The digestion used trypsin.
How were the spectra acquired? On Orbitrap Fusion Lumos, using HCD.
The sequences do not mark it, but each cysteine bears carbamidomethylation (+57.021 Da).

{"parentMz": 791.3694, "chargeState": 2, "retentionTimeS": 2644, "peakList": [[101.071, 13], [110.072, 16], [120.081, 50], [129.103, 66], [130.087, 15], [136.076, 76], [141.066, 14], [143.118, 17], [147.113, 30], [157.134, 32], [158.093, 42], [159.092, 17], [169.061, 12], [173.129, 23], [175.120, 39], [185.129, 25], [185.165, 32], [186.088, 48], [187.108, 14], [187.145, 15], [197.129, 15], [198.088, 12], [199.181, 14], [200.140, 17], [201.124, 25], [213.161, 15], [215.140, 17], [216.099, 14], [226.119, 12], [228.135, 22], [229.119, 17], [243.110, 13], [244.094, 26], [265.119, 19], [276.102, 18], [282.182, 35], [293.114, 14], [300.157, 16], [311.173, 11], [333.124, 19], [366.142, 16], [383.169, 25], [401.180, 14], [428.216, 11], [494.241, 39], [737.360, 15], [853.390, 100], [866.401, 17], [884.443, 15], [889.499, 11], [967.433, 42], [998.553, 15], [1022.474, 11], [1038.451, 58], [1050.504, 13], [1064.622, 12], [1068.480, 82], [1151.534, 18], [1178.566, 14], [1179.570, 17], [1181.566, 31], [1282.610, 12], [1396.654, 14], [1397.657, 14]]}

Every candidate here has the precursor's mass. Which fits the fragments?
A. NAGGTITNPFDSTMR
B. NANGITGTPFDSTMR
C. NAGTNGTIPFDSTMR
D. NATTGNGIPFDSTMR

NAGGTITNPFDSTMR, candidate A. Matching b and y ions: 11 for A, 6 for B, 6 for C and 5 for D.

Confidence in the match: near certain
What each peak is: 853.390 (y7), 1068.480 (y9), 120.081 (imm(F)), 186.088 (b2), 158.093 (a2), 967.433 (y8), 175.120 (y1), 494.241 (y4), 1181.566 (y10), 383.169 (b5-H2O), 216.099 (GGT internal), 401.180 (b5), 1397.657 (y13 iso1), 1396.654 (y13), 243.110 (b3), 169.061 (b2-NH3), 198.088 (GGT-H2O internal), 1282.610 (y11)